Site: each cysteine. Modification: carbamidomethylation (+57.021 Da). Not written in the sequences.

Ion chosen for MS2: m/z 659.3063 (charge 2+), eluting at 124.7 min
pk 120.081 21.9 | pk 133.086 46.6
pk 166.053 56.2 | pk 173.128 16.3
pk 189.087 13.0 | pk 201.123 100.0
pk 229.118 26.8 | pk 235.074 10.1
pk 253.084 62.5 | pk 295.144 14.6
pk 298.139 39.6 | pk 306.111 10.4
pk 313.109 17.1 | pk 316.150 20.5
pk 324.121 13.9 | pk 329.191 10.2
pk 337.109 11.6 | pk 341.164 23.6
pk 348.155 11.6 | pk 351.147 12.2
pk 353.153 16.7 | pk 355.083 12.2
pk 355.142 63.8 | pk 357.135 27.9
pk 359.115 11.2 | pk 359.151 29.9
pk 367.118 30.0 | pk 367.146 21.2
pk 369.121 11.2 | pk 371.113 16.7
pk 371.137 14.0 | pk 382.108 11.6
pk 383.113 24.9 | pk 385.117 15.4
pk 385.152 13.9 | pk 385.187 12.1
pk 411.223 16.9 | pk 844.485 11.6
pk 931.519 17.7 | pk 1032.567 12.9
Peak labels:
166.053: y1+
253.084: y2+
324.121: y3+
229.118: b2+
316.150: b3+
189.087: y2-CH4SO+
235.074: y2-H2O+
306.111: y3-H2O+
298.139: b3-H2O+
411.223: b4-H2O+
201.123: a2+
295.144: FF internal
348.155: FEA internal
120.081: immonium F
Peptide candidates:
#1 DISLAFFEAASM(ox): 75%
Observed mass: 1316.598 Da

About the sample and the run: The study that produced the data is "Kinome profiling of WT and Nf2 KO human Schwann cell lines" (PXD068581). The sample was prepared from Homo sapiens. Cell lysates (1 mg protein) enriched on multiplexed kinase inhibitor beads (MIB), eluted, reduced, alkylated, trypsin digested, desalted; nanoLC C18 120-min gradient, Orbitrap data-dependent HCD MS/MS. Conditions of this sample: strain: hTERT ipn02.3 2lambda Schwann cell line; material: cultured Schwann cells; genotype: NF2 knockout; clone: NF2 knockout clone 3; medium: DMEM with 10% fetal bovine serum; extract: multiplexed kinase inhibitor bead (MIB) enrichment. Cleavage enzyme: trypsin. Spectra were recorded on Q Exactive HF using HCD fragmentation.